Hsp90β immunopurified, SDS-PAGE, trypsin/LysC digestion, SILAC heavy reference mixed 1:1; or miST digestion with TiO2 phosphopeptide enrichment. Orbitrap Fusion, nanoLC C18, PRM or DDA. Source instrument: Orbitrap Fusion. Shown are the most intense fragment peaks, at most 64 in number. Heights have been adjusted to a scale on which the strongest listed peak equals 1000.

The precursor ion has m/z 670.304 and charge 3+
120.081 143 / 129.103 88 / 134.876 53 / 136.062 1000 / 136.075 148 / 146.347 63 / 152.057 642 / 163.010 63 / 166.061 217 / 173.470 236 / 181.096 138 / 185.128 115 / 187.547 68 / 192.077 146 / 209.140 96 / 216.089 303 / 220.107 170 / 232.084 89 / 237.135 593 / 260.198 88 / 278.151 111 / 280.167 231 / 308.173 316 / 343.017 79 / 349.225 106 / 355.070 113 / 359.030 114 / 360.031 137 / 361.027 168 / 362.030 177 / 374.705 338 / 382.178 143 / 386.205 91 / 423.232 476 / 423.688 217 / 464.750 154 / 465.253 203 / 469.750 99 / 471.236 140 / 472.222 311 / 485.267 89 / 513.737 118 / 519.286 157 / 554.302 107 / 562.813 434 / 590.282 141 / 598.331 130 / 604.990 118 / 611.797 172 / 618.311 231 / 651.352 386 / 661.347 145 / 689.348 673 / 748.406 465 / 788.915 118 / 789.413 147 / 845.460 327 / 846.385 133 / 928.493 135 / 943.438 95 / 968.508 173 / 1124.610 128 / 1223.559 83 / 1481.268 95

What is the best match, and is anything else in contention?
#1 VHAYFAPVT[+79.9663]PPPS[+79.9663]VGGSR[+10.0083], probability 99%

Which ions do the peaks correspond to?
120.081: imm F
136.075: imm Y
185.128: y1
209.140: a2
237.135: b2
308.173: b3
374.705: y8-H3PO4^2
382.178: int(AYF)
386.205: y4
423.232: y9-H3PO4^2
423.688: y8^2
471.236: b4
472.222: y9^2
485.267: y5
513.737: y10-H3PO4^2
554.302: y6-H3PO4
611.797: y12-H3PO4^2
618.311: b5
651.352: y7-H3PO4
661.347: a6
689.348: b6
748.406: y8-H3PO4
845.460: y9-H3PO4
846.385: y8
943.438: y9
968.508: b9-H3PO4

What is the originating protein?
F-box/LRR-repeat protein 20 (FBXL20, Q96IG2), residues 409 to 426.